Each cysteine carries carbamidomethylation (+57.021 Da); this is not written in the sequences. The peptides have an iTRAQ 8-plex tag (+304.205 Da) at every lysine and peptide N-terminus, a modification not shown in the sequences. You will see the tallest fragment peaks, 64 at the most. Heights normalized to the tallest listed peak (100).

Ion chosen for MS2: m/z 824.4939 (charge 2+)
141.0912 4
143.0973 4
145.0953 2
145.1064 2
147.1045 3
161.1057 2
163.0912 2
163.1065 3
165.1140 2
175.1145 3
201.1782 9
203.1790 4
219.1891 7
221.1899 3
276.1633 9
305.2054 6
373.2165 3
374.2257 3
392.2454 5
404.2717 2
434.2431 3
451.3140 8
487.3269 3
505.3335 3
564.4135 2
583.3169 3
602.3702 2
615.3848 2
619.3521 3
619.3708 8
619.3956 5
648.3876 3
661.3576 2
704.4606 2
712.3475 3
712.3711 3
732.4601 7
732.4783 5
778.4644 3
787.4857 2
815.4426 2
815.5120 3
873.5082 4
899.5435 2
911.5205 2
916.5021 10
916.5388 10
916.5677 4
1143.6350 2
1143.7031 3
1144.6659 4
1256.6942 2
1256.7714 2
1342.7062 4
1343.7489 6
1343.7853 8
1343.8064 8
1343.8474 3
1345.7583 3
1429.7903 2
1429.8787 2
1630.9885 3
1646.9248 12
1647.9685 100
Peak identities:
- 276.1633: y2 +TR
- 619.3521: y5 +TLE
- 916.5021: y8 +PLS
- 1143.6350: y10 +NI
- 392.2454: b1 +S
- 505.3335: b2 +L
- 619.3708: b3 +N
- 732.4601: b4 +I
- 487.3269: b2-H2O
- 704.4606: a4
- 1647.9685: parent
Sequence: SLNIPLSTLETR
Probability: 0.90
Other contenders: n/a
Mods: only the fixed ones
Precursor error: +13.5 ppm
Share of listed intensity explained: 44%
Bonds covered: 6 of 11
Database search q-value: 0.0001
Order taken from the database: P5-S7, T8-E10, T11-R12

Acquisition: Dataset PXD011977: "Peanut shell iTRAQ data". The biological source of the sample is Arachis hypogaea. Sample details: run type: fraction series; material: shell; extract: high-pH reversed-phase peptide fraction; itraq channels: mixed treatment conditions. The proteins underwent trypsin digestion. Instrument: TripleTOF 5600.